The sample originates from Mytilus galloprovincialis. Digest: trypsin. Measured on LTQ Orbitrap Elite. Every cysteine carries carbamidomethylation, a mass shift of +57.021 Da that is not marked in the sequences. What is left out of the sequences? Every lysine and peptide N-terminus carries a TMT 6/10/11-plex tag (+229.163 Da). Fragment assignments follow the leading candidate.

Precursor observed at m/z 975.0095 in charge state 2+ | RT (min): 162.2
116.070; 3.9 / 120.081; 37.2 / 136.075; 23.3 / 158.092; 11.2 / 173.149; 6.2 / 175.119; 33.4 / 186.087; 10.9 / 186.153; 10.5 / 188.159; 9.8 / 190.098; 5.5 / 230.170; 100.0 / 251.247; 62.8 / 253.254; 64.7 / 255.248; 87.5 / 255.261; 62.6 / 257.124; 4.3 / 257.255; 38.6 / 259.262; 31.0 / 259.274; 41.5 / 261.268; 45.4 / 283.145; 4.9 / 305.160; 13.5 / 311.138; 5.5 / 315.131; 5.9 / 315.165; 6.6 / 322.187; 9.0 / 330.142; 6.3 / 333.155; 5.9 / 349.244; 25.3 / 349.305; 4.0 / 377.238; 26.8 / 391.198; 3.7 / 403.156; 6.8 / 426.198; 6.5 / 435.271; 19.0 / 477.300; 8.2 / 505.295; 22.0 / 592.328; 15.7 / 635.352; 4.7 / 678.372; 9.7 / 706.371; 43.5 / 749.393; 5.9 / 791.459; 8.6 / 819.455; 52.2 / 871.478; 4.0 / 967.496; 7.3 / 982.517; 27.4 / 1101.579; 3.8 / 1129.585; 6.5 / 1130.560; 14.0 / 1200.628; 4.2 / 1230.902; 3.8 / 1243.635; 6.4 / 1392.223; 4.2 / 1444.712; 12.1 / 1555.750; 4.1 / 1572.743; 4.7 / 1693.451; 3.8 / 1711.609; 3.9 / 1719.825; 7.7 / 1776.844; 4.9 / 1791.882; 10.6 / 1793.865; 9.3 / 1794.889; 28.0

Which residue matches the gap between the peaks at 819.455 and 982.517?
The interval measures 163.062 and matches tyrosine (Y), residue mass 163.063.

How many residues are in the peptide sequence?
Residue count: 14.

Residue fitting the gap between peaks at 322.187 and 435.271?
Gap: 113.084 | Match: leucine or isoleucine (L/I) | Residue mass: 113.084

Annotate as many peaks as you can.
{"cleaved tag": 230.170, "b5": 819.455, "b4": 706.371, "imm. F": 120.081, "y1": 175.119, "b6": 982.517, "b1": 377.238, "a1": 349.244, "imm. Y": 136.075, "b2": 505.295, "y3": 435.271, "b3": 592.328, "y9": 1130.560, "y2-NH3": 305.160, "y12": 1444.712, "y1-NH3": 158.092, "a4": 678.372, "y2": 322.187, "a5": 791.459, "a2": 477.300, "y8": 967.496, "int(SNL)": 315.165, "b7": 1129.585, "y10": 1243.635, "int(QSN)": 330.142, "int(FAN)": 333.155, "int(NAE)": 315.131, "y6": 749.393, "y5": 635.352, "int(ANA)": 257.124, "b8": 1200.628, "y13-NH3": 1555.750, "int(NLY)": 391.198}

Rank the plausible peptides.
FQSNLYFANAEIFR
ID confidence: very strong, 99%

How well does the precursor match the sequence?
Error in ppm: -0.1 (calculated m/z 975.0096).

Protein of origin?
Solute carrier family 26, member 5 (MGAL_10B073175, A0A8B6BRP8), residues 578 to 591.

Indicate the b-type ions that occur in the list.
b1, b2, b3, b4, b5, b6, b7 and b8.